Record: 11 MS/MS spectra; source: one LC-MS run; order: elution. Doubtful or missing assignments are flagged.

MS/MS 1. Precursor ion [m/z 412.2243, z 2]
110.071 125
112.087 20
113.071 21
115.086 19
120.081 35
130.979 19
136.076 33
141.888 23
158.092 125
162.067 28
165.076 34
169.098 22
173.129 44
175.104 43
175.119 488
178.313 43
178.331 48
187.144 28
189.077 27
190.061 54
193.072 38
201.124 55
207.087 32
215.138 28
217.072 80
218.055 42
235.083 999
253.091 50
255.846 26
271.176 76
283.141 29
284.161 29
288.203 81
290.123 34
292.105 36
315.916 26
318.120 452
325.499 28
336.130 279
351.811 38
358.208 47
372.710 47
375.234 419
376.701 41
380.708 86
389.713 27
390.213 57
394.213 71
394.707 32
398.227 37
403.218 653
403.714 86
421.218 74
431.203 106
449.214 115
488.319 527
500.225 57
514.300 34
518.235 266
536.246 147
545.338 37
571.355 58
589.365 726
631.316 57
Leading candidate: HN(-17.03)TLSLR, 75%; or other, 25%
Observed mass: 822.434 Da
Peak identities: y1 (175.119), y2 (288.203), y3 (375.234), y4 (488.319), y5 (589.365), b2 (235.083), b3 (336.130), b4 (449.214), b5 (536.246), y1-NH3 (158.092), y2-NH3 (271.176), y3-NH3 (358.208), y5-H2O (571.355), b2-H2O (217.072), b2-NH3 (218.055), b3-H2O (318.120), b4-H2O (431.203), b5-H2O (518.235), b6-H2O (631.316), a2 (207.087), a4 (421.218), precursor-H2O++ (403.218), precursor-NH3++ (403.714), int LS-CO (173.129), int TL-CO (187.144), int LS (201.124), int TL (215.138), imm. H (110.071), imm. R-NH3 (112.087)

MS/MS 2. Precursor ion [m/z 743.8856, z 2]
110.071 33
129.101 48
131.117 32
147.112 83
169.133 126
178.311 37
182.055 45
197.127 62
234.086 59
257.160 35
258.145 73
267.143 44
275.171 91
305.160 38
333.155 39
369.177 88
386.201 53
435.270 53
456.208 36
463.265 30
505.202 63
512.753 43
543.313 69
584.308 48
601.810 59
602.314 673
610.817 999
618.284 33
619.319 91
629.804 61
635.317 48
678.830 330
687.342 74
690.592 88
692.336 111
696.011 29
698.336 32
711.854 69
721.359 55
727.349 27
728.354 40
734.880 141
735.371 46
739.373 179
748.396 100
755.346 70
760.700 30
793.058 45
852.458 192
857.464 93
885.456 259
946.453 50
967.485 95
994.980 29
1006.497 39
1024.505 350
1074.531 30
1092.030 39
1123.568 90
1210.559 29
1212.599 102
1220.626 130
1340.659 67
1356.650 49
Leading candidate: IH(+15.99)PVGDLHPTEQK, 75%; or other, 25%
Observed mass: 1485.757 Da
Peak identities: y1 (147.112), y2 (275.171), y5 (602.314), y6 (739.373), y7 (852.458), y8 (967.485), y9 (1024.505), y9++ (512.753), y10 (1123.568), y11 (1220.626), y11++ (610.817), y12++ (687.342), b2 (267.143), b4 (463.265), b6 (635.317), b7 (748.396), b8 (885.456), b11 (1212.599), b12 (1340.659), y1-H2O (129.101), y2-H2O (257.160), y2-NH3 (258.145), y3-H2O (386.201), y5-H2O (584.308), y6-H2O (721.359), y9-H2O (1006.497), y11-H2O++ (601.810), y12-NH3 (1356.650), y12-NH3++ (678.830), a4 (435.270), a8 (857.464), precursor-H2O++ (734.880), precursor-NH3++ (735.371), int PV-CO (169.133), int PV (197.127), int PVGD (369.177), int PTEQ (456.208), int PVGDLH (619.319), imm. H (110.071)

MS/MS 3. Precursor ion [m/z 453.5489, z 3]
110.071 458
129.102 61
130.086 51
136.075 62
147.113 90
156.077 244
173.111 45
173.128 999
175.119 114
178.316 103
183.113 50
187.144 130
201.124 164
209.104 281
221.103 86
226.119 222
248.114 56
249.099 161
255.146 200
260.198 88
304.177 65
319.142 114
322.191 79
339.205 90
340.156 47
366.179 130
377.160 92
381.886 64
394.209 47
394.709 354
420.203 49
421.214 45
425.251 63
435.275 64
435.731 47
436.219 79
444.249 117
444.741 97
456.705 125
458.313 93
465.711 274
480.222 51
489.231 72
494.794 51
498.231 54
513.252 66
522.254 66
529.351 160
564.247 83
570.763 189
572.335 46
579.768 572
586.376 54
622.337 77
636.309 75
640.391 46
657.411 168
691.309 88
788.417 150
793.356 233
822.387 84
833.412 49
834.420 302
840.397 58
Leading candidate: SLDLHTQSASHY, 99%
Modified residues: none
Backbone bonds with an ion: 7 of 11
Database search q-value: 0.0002
Observed mass: 1357.625 Da
Termini: one end was not made by the enzyme
Peak identities: y2 (319.142), y5 (564.247), y7 (793.356), y8++ (465.711), y9++ (522.254), y10++ (579.768), y11++ (636.309), b2 (201.124), y8-H2O++ (456.705), y9-H2O++ (513.252), y10-H2O++ (570.763), b2-H2O (183.113), a2 (173.128), int DLH (366.179), imm. H (110.071), imm. Y (136.075)

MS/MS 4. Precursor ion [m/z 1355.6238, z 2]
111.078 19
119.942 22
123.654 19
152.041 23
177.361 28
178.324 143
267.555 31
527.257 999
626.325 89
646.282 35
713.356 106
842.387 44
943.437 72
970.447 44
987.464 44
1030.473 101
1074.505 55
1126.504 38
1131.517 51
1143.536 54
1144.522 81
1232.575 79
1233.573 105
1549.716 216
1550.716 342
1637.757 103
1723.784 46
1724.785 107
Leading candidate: IDISNTTNQSSPGYTTSTESVPAD(-18.01)SR, 20%; or IDISNTTNQSSPGYTTSTESVPADS(-18.01)R, 15%; or other, 65%
The fragments leave the site open.
Observed mass: 2709.233 Da
Peak identities (first sequence): y5 (527.257), y6 (626.325), y7 (713.356), y8 (842.387), y9 (943.437), y10 (1030.473), y11 (1131.517), y12 (1232.575), y15 (1549.716), y17 (1723.784), b9 (987.464), b10 (1074.505), b9-NH3 (970.447), b11-H2O (1143.536), b11-NH3 (1144.522), y12 13C (1233.573), y15 13C (1550.716)

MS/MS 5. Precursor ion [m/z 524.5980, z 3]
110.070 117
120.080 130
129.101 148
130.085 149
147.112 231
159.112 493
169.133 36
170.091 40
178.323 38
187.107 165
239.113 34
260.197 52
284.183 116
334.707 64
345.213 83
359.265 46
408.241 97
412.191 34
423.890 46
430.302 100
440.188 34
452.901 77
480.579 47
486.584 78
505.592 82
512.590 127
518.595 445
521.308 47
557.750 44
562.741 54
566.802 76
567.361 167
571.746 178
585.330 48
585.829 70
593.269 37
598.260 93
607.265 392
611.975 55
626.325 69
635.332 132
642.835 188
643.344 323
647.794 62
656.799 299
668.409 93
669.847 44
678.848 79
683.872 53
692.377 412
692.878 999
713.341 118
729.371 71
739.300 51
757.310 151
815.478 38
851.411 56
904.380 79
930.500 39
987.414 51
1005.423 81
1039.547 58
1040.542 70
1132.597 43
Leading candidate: GGTSHTTDFTHAVIK, 99%
Modified residues: none
Backbone bonds with an ion: 13 of 14
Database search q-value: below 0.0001
Observed mass: 1570.772 Da
Termini: one end was not made by the enzyme
Peak identities: y1 (147.112), y2 (260.197), y3 (359.265), y4 (430.302), y5 (567.361), y5++ (284.183), y6 (668.409), y6++ (334.707), y7 (815.478), y7++ (408.241), y8 (930.500), y10 (1132.597), y10++ (566.802), y11++ (635.332), y12++ (678.848), y12+++ (452.901), y13++ (729.371), y13+++ (486.584), y14+++ (505.592), b5 (440.188), b8 (757.310), b9 (904.380), b10 (1005.423), b11++ (571.746), b12++ (607.265), b13++ (656.799), b14++ (713.341), y1-H2O (129.101), y1-NH3 (130.085), y11-H2O++ (626.325), y12-H2O++ (669.847), b8-H2O (739.300), b10-H2O (987.414), b11-H2O++ (562.741), b12-H2O++ (598.260), b13-H2O++ (647.794), a5 (412.191), precursor-H2O+++ (518.595), int HT (239.113), imm. H (110.070), imm. F (120.080)

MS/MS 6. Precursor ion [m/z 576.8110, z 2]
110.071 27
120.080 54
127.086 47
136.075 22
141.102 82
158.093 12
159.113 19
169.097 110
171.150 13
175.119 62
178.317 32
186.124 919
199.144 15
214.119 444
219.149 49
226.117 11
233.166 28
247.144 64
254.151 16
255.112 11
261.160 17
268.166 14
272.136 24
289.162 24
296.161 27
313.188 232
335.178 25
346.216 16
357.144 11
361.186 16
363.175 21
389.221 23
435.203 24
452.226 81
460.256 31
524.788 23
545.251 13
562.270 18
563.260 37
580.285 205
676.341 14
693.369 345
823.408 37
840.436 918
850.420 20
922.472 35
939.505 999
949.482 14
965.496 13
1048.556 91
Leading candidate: NVVFIQYNR, 99%
Modified residues: none
Backbone bonds with an ion: 7 of 8
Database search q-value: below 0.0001
Observed mass: 1151.607 Da
Termini: one end was not made by the enzyme
Peak identities: y1 (175.119), y2 (289.162), y3 (452.226), y4 (580.285), y5 (693.369), y6 (840.436), y7 (939.505), b2 (214.119), b3 (313.188), b4 (460.256), y1-NH3 (158.093), y2-NH3 (272.136), y3-NH3 (435.203), y4-H2O (562.270), y4-NH3 (563.260), y5-NH3 (676.341), y6-NH3 (823.408), y7-NH3 (922.472), b3-NH3 (296.161), a2 (186.124), int VV-CO (171.150), int VV (199.144), int VF-CO (219.149), int FI-CO (233.166), int VF (247.144), int FI (261.160), int FIQ (389.221), imm. F (120.080), imm. Y (136.075)

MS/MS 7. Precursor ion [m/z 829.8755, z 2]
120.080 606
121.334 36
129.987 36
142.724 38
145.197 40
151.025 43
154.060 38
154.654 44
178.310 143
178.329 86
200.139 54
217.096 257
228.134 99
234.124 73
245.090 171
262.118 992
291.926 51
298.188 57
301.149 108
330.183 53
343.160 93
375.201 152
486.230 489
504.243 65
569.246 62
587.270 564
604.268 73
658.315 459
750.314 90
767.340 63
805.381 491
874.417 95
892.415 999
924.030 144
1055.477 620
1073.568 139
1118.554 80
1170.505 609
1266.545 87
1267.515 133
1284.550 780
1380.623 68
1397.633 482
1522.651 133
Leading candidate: FNLNDYSFATGQD(-18.01)GK, 85%; or other, 15%
Modified residues: dehydration on D13
Backbone bonds with an ion: 9 of 14
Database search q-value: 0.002
Observed mass: 1657.736 Da
Peak identities: y3 (301.149), y5 (486.230), y7 (658.315), y8 (805.381), y9 (892.415), y10 (1055.477), y11 (1170.505), y12 (1284.550), y13 (1397.633), b2 (262.118), b3 (375.201), b5 (604.268), b6 (767.340), y12-H2O (1266.545), y12-NH3 (1267.515), b2-NH3 (245.090), b6-NH3 (750.314), a2 (234.124), int NL-CO (200.139), int NL (228.134), int LND (343.160), imm. F (120.080)

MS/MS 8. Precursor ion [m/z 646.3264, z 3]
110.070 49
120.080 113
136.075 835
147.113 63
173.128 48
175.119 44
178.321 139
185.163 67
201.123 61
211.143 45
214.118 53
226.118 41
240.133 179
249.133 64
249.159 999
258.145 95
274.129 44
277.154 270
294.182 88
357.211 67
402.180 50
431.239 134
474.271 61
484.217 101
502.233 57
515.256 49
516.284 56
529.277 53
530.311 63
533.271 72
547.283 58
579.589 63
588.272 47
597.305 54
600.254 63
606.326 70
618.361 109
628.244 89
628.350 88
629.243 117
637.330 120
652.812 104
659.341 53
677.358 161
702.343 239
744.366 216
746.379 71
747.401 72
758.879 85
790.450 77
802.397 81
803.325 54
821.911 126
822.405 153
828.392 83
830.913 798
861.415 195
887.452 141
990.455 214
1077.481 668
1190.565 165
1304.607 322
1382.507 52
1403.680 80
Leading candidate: YLGSIVNLSEDSEVHFK, 99%
Modified residues: none
Backbone bonds with an ion: 16 of 16
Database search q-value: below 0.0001
Observed mass: 1935.957 Da
Termini: one end was not made by the enzyme
Peak identities: y1 (147.113), y2 (294.182), y3 (431.239), y4 (530.311), y5 (659.341), y6 (746.379), y7 (861.415), y8 (990.455), y9 (1077.481), y10 (1190.565), y11 (1304.607), y11++ (652.812), y12 (1403.680), y12++ (702.343), y13++ (758.879), y14++ (802.397), y15++ (830.913), y16++ (887.452), b2 (277.154), b7 (747.401), b15++ (822.405), y15-H2O++ (821.911), b5-H2O (516.284), a2 (249.159), int SI-CO (173.128), int SI (201.123), int VN (214.118), int LGS-H2O (240.133), int LGS (258.145), int GSIV (357.211), imm. H (110.070), imm. F (120.080), imm. Y (136.075)

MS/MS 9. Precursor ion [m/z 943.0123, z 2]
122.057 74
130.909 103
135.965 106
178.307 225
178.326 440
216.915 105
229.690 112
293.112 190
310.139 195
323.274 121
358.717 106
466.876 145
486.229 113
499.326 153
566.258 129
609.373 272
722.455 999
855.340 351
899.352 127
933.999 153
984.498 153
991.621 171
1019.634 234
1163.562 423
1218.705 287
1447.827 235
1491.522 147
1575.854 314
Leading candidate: REPILLPSIAQTQGAQY, 90%
Modified residues: none
Backbone bonds with an ion: 7 of 16
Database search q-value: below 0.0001
Observed mass: 1884.010 Da
Termini: one end was not made by the enzyme
Peak identities: y2 (310.139), y5 (566.258), y11 (1163.562), b5 (609.373), b6 (722.455), b9 (1019.634), b11 (1218.705), b13 (1447.827), b15 (1575.854), y2-NH3 (293.112), precursor-H2O++ (933.999)

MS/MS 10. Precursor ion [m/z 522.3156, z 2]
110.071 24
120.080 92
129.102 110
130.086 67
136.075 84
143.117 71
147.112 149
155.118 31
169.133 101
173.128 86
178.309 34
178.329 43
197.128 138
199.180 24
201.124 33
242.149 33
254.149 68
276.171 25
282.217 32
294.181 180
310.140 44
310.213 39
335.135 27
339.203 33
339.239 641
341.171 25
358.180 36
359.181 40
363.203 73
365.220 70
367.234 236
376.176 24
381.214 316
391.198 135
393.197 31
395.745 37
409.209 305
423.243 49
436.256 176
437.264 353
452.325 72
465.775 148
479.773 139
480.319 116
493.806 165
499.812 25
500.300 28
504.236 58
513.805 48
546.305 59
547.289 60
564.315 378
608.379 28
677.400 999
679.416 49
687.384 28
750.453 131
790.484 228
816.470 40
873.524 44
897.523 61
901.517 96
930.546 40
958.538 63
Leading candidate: GLT(-18.01)LIQAAFK, 90%
Modified residues: dehydration on T3
Backbone bonds with an ion: 9 of 9
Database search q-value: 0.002
Observed mass: 1042.617 Da
Peak identities: y1 (147.112), y2 (294.181), y3 (365.220), y4 (436.256), y5 (564.315), y6 (677.400), y6++ (339.203), y7 (790.484), y7++ (395.745), y8 (873.524), y8++ (437.264), y9++ (493.806), b3 (254.149), b4 (367.234), b5 (480.319), b6 (608.379), b7 (679.416), b8 (750.453), b9 (897.523), y1-H2O (129.102), y1-NH3 (130.086), y2-H2O (276.171), y5-NH3 (547.289), a2 (143.117), a4 (339.239), a5 (452.325), precursor-NH3++ (513.805), int LT(-18.01)-CO (169.133), int LT(-18.01) (197.128), int IQ (242.149), int LT(-18.01)L (310.213), imm. F (120.080)

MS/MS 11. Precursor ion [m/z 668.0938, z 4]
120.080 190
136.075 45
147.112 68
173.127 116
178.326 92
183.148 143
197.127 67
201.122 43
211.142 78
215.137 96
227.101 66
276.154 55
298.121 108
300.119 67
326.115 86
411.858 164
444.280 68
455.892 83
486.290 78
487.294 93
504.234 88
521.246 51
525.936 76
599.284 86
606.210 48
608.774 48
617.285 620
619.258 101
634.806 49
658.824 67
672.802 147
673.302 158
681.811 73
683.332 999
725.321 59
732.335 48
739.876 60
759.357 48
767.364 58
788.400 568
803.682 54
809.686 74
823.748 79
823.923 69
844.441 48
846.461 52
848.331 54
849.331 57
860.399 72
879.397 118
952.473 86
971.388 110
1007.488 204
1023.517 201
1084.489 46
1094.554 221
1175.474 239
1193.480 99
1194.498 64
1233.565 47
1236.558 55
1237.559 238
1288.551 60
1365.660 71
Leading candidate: SLFPHALDAAAPLPAIDSHGDEPSLK, 90%
Modified residues: none
Backbone bonds with an ion: 11 of 25
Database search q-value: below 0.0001
Observed mass: 2668.346 Da
Termini: one end was not made by the enzyme
Peak identities: y1 (147.112), y4 (444.280), y10 (1084.489), y11++ (599.284), y12++ (634.806), y13 (1365.660), y13++ (683.332), y13+++ (455.892), y14++ (739.876), y15++ (788.400), y15+++ (525.936), y16++ (823.923), y24+++ (823.748), b2 (201.122), b9 (952.473), b10 (1023.517), b11 (1094.554), a2 (173.127), int PL-CO (183.148), int PL (211.142), int EP (227.101), imm. F (120.080)

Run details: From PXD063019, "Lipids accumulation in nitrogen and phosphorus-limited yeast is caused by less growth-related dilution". The study covers Yarrowia lipolytica and Rhodotorula toruloides. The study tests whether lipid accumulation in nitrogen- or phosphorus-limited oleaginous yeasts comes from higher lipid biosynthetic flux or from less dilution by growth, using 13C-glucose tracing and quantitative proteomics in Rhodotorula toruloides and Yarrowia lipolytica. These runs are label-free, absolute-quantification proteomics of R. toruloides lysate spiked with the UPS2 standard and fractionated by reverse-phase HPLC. Sample details: strain: IFO0880; material: cells; method: label-free data-dependent acquisition, Orbitrap Fusion Lumos. The protease here was trypsin. Fragmentation = HCD.